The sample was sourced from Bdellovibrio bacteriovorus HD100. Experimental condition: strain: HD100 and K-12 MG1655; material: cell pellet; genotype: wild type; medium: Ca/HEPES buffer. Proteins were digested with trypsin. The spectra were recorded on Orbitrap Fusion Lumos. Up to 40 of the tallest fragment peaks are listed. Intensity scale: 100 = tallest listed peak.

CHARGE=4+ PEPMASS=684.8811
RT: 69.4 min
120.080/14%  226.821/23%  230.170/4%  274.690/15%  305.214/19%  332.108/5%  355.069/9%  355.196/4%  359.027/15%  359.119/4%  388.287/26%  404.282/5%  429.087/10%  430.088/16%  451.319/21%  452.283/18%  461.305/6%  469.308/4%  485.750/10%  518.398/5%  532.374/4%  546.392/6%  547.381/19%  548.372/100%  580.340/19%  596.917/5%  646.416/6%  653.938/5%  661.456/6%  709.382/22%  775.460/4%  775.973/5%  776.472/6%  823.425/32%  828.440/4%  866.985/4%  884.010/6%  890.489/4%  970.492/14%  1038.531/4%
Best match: (tmtpro)-FQENFSEDENVK(tmtpro)IPK(tmtpro) - almost certain, 99%
Modifications: a TMTpro tag on the N-terminus, a TMTpro tag on K12 and a TMTpro tag on K15
Formula: C105[13C]21H197N23[15N]6O37
Calculated mass: 2735.4952 Da
Precursor mass error: +0.0 ppm
Explained intensity: 72%
Source protein: Gene product involved in ubiquinone production (aarF, Q6MQN8)
Observed mass: 2735.495 Da
Residues the ladder does not order: S6-E7, D8-E9
Labelled peaks:
451.32,y1
548.37,y2
274.69,y2²⁺
661.46,y3
547.38,y4²⁺
596.92,y5²⁺
653.94,y6²⁺
775.97,y8²⁺
884.01,y10²⁺
452.28,b1
580.34,b2
709.38,b3
823.43,b4
970.49,b5
1038.53,b12²⁺
332.11,internal-SED
359.12,internal-DEN
518.40,internal-K(tmtpro)I-CO
532.37,internal-VK(tmtpro)
546.39,internal-K(tmtpro)I
646.42,internal-NVK(tmtpro)
775.46,internal-ENVK(tmtpro)
120.08,immonium F
305.21,whole tag
776.47,y8²⁺ 13C